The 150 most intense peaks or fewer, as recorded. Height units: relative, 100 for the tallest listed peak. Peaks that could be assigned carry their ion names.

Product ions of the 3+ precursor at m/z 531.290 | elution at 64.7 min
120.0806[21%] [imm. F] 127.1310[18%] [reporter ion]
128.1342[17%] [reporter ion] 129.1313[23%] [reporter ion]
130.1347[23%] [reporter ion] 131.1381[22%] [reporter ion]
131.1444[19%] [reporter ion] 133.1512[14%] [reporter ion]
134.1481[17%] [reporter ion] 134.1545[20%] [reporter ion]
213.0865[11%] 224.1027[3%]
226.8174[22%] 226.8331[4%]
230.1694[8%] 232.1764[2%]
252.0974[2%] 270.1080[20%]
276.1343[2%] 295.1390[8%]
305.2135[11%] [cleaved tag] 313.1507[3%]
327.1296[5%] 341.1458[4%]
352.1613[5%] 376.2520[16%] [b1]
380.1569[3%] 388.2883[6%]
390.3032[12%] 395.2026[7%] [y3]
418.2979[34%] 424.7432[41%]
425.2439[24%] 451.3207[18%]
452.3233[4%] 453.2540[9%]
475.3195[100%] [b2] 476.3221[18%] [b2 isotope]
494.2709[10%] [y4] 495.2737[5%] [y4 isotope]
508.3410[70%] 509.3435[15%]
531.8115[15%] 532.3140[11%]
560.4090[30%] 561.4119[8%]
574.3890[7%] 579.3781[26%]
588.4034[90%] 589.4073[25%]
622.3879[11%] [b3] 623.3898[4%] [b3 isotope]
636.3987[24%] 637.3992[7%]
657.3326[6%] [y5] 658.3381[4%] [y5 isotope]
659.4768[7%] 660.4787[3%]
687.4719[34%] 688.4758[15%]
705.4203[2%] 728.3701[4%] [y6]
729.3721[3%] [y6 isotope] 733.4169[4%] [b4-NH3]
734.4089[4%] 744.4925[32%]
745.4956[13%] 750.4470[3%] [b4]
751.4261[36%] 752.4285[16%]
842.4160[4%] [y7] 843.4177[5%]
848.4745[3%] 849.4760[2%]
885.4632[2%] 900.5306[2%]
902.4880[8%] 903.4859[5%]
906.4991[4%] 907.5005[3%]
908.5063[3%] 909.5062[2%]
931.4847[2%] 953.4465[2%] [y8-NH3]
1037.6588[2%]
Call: [TMTpro]-AVFQNAYVGYR, probability 0.99
Formula: C68[13C]7H111N17[15N]2O19 | Calculated monoisotopic mass: 1590.8479 Da | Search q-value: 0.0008 | Order not shown by the fragments: G9-R11

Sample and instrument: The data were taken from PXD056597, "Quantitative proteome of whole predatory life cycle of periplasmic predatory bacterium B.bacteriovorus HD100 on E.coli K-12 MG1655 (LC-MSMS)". The sample is from Bdellovibrio bacteriovorus HD100. Digestion enzyme: trypsin. Source instrument: Orbitrap Fusion Lumos.